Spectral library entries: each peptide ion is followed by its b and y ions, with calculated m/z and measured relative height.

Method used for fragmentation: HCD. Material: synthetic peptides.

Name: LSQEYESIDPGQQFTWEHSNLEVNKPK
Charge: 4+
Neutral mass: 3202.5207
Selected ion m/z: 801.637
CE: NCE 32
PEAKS
(147.113,27.0) "y(1)"
(201.123,39.0) "b(2)"
(244.166,97.0) "y(2)"
(329.182,10.0) "b(3)"
(372.261,14.0) "y(3)"
(414.253,8.0) "y(7)^2"
(458.225,40.0) "b(4)"
(486.303,21.0) "y(4)"
(583.320,22.0) "y(10)^2"
(585.372,25.0) "y(5)"
(621.288,17.0) "b(5)"
(681.341,15.0) "y(17)^3"
(713.692,92.0) "y(18)^3"
(740.881,25.0) "y(12)^2"
(750.330,29.0) "b(6)"
(752.034,14.0) "y(19)^3"
(791.405,46.0) "y(13)^2"
(827.499,18.0) "y(7)"
(837.362,16.0) "b(7)"
(864.939,49.0) "y(14)^2"
(928.968,42.0) "y(15)^2"
(941.541,15.0) "y(8)"
(950.447,9.0) "b(8)"
(992.997,12.0) "y(16)^2"
(1021.508,38.0) "y(17)^2"
(1028.573,29.0) "y(9)"
(1065.474,22.0) "b(9)"
(1070.035,100.0) "y(18)^2"
(1127.548,32.0) "y(19)^2"
(1165.632,22.0) "y(10)"
(1227.606,10.0) "y(21)^2"
(1294.675,14.0) "y(11)"
END

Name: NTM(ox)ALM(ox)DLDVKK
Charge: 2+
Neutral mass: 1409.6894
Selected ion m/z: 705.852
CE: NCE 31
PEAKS
(147.113,60.4) "y(1)"
(216.098,62.8) "b(2)"
(275.208,79.1) "y(2)"
(363.133,61.6) "b(3)"
(374.276,61.6) "y(3)"
(434.170,55.8) "b(4)"
(489.303,31.4) "y(4)"
(524.789,5.8) "y(9)^2"
(547.254,24.4) "b(5)"
(598.307,67.4) "y(10)^2"
(602.387,44.2) "y(5)"
(648.831,46.5) "y(11)^2"
(717.414,45.3) "y(6)"
(809.317,7.0) "b(7)"
(864.450,93.0) "y(7)"
(977.534,81.4) "y(8)"
(1048.571,100.0) "y(9)"
(1136.496,5.8) "b(10)"
(1195.606,33.7) "y(10)"
END

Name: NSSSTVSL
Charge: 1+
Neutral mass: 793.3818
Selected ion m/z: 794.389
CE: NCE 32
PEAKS
(202.082,100.0) "b(2)"
(219.134,25.5) "y(2)"
(289.114,29.8) "b(3)"
(376.146,6.4) "b(4)"
(477.194,10.6) "b(5)"
(576.262,10.6) "b(6)"
END

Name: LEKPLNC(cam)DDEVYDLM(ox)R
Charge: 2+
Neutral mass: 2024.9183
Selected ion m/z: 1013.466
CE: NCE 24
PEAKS
(175.119,5.6) "y(1)"
(243.134,8.3) "b(2)"
(322.154,2.8) "y(2)"
(371.229,13.9) "b(3)"
(435.238,27.8) "y(3)"
(550.265,5.6) "y(4)"
(581.366,11.1) "b(5)"
(695.409,5.6) "b(6)"
(713.329,11.1) "y(5)"
(796.351,22.2) "b(13)^2"
(812.397,2.8) "y(6)"
(828.356,100.0) "y(13)^2"
(892.403,100.0) "y(14)^2"
(941.440,19.4) "y(7)"
(970.466,11.1) "b(8)"
(1056.467,11.1) "y(8)"
(1085.493,13.9) "b(9)"
(1171.494,5.6) "y(9)"
(1331.524,13.9) "y(10)"
(1476.667,5.6) "b(12)"
(1558.651,2.8) "y(12)"
(1591.694,38.9) "b(13)"
(1655.704,77.8) "y(13)"
END

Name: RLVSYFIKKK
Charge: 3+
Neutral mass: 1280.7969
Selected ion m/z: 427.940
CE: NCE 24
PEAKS
(147.113,22.0) "y(1)"
(202.155,3.0) "y(3)^2"
(228.650,1.0) "b(4)^2"
(258.697,16.0) "y(4)^2"
(270.192,6.0) "b(2)"
(275.208,21.0) "y(2)"
(310.182,1.0) "b(5)^2"
(332.231,38.0) "y(5)^2"
(369.261,19.0) "b(3)"
(383.716,4.0) "b(6)^2"
(403.303,41.0) "y(3)"
(413.763,13.0) "y(6)^2"
(440.258,2.0) "b(7)^2"
(456.293,89.0) "b(4)"
(516.387,68.0) "y(4)"
(563.355,2.0) "y(9)^2"
(568.353,35.0) "b(9)^2"
(619.356,100.0) "b(5)"
(663.455,40.0) "y(5)"
(766.425,34.0) "b(6)"
(826.519,4.0) "y(6)"
(879.509,13.0) "b(7)"
(913.551,2.0) "y(7)"
(1007.604,6.0) "b(8)"
END